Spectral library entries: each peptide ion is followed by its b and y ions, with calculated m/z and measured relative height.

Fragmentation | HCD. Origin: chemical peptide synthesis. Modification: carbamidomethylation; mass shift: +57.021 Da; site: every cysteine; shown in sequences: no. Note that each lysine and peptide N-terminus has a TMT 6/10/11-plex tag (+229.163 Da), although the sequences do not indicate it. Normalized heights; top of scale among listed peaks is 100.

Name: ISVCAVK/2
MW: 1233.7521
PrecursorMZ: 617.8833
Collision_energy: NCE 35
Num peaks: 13
343.254 94 b1
353.710 1 y4^2
376.276 100 y1
430.286 57 b2
475.344 35 y2
529.355 35 b3
546.381 33 y3
689.385 30 b4
706.412 54 y4
760.422 33 b5
805.480 19 y5
859.491 23 b6
892.512 68 y6

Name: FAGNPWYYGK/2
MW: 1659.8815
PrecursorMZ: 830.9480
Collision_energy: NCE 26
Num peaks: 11
377.239 40 b1
433.297 40 y2
448.276 20 b2
596.361 40 y3
619.340 100 b4
759.424 40 y4
902.472 20 b6
1042.556 100 y6
1065.536 20 b7
1213.620 20 y8
1284.657 20 y9

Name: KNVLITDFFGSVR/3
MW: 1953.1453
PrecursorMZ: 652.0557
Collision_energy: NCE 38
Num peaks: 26
175.119 45 y1
274.187 5 y2
294.218 12 b1^2
351.239 45 b2^2
361.219 2 y3
400.773 93 b3^2
418.241 10 y4
457.315 100 b4^2
513.857 33 b5^2
564.381 10 b6^2
565.309 10 y5
587.428 2 b1
621.895 69 b7^2
695.429 17 b8^2
701.471 2 b2
712.378 43 y6
768.963 5 b9^2
797.474 5 b10^2
800.539 5 b3
827.405 10 y7
890.524 5 b12^2
913.624 5 b4
928.452 26 y8
1041.536 19 y9
1154.620 12 y10
1367.732 2 y12

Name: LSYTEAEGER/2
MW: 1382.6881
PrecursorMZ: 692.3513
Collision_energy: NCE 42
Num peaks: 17
175.119 100 y1
304.162 6 y2
343.254 43 b1
361.183 74 y3
430.286 41 b2
490.226 7 y4
561.263 45 y5
593.350 30 b3
690.305 8 y6
694.397 29 b4
791.353 10 y7
823.440 52 b5
894.477 21 b6
954.416 10 y8
1023.520 9 b7
1041.448 29 y9
1080.541 5 b8